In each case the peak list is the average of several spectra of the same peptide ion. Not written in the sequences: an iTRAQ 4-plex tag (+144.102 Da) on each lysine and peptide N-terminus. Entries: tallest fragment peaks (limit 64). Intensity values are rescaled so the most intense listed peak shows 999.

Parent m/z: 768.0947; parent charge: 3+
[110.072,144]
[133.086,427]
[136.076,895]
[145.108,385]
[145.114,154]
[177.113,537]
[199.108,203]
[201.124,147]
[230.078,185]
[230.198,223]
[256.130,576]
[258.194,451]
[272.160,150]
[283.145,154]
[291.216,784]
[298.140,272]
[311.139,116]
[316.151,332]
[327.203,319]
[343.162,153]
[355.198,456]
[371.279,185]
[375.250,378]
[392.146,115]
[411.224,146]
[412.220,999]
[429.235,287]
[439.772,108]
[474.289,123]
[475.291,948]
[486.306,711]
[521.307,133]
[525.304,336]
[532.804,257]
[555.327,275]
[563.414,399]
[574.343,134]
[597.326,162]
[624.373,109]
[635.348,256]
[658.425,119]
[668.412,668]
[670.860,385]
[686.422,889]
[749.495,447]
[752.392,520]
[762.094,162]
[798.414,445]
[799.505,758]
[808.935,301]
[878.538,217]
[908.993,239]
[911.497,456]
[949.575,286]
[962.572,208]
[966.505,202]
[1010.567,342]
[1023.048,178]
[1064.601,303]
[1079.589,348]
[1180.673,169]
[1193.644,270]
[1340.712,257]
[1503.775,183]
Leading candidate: LIDSLIYFEDAEWKK
ID confidence: near certain, 99%
PTMs: only the fixed ones
Calculated monoisotopic mass: 2301.2622 Da
Cleavages seen: 13 of 14
Order taken from the database: S4-L5
Labelled peaks: 475.291 = y5++, 136.076 = immonium Y, 686.422 = b5+, 291.216 = y1+, 799.505 = b6+, 486.306 = b3+, 668.412 = b5-H2O+, 752.392 = y9++, 258.194 = b1+, 749.495 = y3+, 563.414 = y2+, 145.108 = tag ion, 670.860 = y8++, 375.250 = y3++, 316.151 = internal IDS, 1064.601 = y6+, 808.935 = y10++, 429.235 = internal IDSL, 949.575 = y5+, 555.327 = b4-H2O+, 298.140 = internal IDS-H2O, 1193.644 = y7+, 1340.712 = y8+, 532.804 = y6++, 908.993 = y12++, 230.198 = a1+, 878.538 = y4+, 962.572 = b7+, 966.505 = y13++, 371.279 = b2+, 1503.775 = y9+, 1023.048 = y14++, 597.326 = y7++, 762.094 = p-H2O+++, 283.145 = internal YF-CO, 201.124 = internal SL, 658.425 = a5+, 311.139 = internal YF, 392.146 = internal FED, 439.772 = y4++

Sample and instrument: Derived from Plasmodium falciparum. The method of fragmentation was HCD.